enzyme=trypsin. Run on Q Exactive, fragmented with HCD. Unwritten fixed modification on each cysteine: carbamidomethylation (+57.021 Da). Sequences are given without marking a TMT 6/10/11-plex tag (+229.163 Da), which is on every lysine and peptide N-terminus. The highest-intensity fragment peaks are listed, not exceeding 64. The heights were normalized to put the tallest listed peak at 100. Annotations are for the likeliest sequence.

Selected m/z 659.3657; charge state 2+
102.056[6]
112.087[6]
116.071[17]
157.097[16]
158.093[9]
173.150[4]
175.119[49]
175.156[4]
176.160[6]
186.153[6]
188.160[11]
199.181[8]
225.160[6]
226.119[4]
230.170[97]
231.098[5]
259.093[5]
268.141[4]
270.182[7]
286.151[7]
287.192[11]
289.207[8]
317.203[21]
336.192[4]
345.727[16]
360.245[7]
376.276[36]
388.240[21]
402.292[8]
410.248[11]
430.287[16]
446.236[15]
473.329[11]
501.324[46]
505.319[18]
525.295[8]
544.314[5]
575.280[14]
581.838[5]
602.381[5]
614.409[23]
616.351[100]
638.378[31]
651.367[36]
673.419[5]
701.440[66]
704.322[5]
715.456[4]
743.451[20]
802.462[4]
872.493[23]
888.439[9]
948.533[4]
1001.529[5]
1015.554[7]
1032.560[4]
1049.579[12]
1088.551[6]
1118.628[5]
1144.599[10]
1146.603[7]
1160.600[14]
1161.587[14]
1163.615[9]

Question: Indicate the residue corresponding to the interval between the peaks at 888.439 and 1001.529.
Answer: The gap amounts to 113.090; the matching residue is leucine or isoleucine (L/I) at residue mass 113.084.

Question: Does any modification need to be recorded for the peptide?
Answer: Yes. The peptide carries the following: methylation on E7.

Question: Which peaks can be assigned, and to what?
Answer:
mz,ion
102.056,immonium E
112.087,immonium R-NH3
158.093,y1-NH3+
175.119,y1+
230.170,whole tag
286.151,y2-NH3+
289.207,a1+
317.203,b1+
402.292,a2+
430.287,b2+
446.236,y3+
473.329,a3+
501.324,b3+
575.280,y4+
614.409,b4+
704.322,y5+
715.456,a5+
743.451,b5+
872.493,b6+
888.439,y7+
1001.529,y8+
1015.554,b7+

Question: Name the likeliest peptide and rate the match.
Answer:
- SLALEEE(+14.02)QR: 90%

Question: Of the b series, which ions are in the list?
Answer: b1, b2, b3, b4, b5, b6 and b7.

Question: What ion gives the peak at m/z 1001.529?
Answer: Ion y8+ is the peak at m/z 1001.529: the last 8 residues (LALEEEQR), charge 1+.

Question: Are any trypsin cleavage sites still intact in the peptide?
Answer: The peptide contains none.

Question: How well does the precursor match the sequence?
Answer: Calc. m/z 659.3642, error +2.2 ppm.